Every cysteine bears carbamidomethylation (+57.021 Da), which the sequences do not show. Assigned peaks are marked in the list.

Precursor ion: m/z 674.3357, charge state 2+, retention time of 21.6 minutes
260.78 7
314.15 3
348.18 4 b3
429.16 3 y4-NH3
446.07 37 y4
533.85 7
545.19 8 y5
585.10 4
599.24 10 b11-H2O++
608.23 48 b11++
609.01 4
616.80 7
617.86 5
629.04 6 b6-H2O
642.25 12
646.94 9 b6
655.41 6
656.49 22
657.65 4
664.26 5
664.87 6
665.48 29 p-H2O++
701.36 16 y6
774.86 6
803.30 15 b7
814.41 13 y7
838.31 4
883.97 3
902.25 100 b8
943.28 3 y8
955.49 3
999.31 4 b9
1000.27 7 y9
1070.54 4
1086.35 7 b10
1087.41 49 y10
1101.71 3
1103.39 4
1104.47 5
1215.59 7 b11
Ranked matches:
- LM(+15.99)SGEIRVPSEN (confidence 99%)
Precursor error: +5.1 ppm | Cleavages seen: 10 of 11 | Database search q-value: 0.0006 | Protein match: Type I restriction enzyme S subunit (C8U37_10868, A0A2T5IL04) | Position in protein: 403-414 | Precursor neutral mass: 1346.657 Da | Residues whose order the peaks leave open: L1-M2

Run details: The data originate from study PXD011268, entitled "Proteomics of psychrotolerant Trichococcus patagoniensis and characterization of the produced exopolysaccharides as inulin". The sample analysed here came from Trichococcus patagoniensis. Recorded for this sample: strain: DSM 18806T; material: cells; treatment: growth at 0 °C; extract: French press lysate, in-gel tryptic digest; fraction: gel slice c. Protein cleavage by trypsin. Setup: LTQ Orbitrap, CID. Fragment tolerance: 0.5 m/z.